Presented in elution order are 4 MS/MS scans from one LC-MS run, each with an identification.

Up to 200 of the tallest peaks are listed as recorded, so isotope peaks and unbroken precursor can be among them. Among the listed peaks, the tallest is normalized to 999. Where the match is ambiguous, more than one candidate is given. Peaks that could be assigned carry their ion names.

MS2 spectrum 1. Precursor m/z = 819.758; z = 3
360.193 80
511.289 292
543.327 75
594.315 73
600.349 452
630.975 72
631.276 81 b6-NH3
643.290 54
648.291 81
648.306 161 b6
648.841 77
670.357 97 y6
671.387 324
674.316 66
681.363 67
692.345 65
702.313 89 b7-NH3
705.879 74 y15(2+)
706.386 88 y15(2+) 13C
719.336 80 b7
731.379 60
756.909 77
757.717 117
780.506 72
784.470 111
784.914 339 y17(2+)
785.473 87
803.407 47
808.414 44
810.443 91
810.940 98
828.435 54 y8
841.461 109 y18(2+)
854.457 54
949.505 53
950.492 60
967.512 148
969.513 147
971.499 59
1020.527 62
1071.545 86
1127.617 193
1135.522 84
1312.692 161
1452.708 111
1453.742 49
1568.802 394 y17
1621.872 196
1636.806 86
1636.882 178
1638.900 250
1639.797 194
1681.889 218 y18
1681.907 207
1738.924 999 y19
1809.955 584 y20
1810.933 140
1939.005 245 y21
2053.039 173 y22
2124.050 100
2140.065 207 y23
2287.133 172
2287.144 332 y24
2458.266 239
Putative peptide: GIFSNEAGLGTAGIAQAAGTTHSAVR
Estimated confidence: 90%
Cleavages seen: 11 of 25; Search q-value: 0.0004

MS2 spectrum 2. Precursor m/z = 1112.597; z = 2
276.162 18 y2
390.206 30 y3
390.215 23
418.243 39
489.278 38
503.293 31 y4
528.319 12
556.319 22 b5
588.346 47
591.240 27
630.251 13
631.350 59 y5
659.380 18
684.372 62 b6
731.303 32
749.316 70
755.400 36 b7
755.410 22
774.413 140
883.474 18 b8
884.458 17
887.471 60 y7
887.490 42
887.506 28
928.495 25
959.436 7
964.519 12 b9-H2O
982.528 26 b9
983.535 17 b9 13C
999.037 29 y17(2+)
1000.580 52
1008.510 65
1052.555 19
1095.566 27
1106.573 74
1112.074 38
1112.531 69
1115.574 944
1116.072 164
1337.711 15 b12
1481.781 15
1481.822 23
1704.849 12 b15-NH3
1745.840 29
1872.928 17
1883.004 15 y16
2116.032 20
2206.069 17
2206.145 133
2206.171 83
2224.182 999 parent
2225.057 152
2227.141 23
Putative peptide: NINTLQAQVQNLQQQLNTR
Estimated confidence: 90%
Cleavages seen: 12 of 18; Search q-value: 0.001

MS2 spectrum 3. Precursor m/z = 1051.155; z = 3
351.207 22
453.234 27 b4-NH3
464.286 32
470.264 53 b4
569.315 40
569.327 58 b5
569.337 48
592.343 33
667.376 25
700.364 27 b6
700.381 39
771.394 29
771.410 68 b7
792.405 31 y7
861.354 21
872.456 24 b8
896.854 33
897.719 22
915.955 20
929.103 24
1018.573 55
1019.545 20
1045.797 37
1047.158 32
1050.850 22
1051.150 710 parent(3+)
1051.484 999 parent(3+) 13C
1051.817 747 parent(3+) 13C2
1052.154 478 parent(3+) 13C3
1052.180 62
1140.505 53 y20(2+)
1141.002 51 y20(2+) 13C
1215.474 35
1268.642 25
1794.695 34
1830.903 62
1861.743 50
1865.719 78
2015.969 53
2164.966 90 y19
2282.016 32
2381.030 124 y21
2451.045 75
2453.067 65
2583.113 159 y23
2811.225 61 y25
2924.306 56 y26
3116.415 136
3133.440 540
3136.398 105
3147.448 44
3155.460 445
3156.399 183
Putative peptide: QVLEVMATDPVTFHPDEDGYDAAQAFER
Estimated confidence: 90%
Cleavages seen: 9 of 27; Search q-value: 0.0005

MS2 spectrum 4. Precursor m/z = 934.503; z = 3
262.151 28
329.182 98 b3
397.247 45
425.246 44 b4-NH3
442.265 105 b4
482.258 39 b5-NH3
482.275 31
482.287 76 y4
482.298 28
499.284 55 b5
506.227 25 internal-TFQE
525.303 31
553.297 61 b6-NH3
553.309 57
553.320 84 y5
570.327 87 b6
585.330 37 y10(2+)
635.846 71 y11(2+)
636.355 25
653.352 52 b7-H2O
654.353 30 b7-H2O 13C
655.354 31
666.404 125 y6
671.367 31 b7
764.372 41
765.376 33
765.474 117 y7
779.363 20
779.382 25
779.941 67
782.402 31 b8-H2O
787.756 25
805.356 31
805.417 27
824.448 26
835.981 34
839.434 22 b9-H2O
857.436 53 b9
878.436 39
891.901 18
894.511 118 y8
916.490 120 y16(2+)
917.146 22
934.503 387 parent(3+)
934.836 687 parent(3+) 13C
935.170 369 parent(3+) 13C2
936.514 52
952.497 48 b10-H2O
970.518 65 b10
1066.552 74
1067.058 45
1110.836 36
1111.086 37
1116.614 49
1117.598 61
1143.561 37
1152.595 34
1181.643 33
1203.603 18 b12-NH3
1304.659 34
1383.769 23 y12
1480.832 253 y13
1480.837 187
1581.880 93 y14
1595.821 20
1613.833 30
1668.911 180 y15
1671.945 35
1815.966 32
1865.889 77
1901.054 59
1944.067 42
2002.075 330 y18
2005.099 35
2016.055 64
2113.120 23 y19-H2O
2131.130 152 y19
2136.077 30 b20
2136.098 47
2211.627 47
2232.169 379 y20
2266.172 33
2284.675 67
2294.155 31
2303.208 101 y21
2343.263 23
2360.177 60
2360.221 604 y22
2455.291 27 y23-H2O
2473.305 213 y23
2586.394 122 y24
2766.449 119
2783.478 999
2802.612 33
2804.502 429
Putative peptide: QSLLGATEGLYSTPITFQEVIAGHLR
Estimated confidence: 99%
Cleavages seen: 20 of 25; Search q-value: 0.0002

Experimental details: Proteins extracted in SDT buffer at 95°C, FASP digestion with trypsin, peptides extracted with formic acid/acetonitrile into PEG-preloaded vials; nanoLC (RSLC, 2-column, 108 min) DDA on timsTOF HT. Proteolysis: trypsin. Acquisition instrument: timsTOF HT.